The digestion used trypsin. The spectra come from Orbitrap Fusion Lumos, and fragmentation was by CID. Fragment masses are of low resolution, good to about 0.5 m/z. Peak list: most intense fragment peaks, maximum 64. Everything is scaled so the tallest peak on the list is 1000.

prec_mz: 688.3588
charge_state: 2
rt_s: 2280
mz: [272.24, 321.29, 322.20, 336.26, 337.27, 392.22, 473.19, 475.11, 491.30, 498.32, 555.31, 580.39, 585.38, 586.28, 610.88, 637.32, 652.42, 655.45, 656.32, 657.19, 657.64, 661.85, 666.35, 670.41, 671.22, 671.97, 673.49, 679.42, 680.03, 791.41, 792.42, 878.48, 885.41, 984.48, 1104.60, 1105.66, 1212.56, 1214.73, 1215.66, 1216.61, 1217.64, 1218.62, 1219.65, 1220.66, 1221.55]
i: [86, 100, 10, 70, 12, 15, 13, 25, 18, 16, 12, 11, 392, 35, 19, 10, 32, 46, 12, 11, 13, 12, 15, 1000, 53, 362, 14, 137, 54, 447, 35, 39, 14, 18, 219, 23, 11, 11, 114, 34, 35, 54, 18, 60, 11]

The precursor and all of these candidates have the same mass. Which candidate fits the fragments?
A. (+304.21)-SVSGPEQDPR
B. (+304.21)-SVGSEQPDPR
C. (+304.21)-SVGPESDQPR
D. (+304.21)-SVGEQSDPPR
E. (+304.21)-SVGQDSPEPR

The answer is (+304.21)-SVGQDSPEPR, option E.

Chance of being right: 98%
Annotation:
  272.24 y2
  498.32 y4
  585.38 y5
  791.41 b5
  878.48 b6
  1104.60 b8
  679.42 parent-18^2
  586.28 y5 13C
  792.42 b5 13C
  1105.66 b8 13C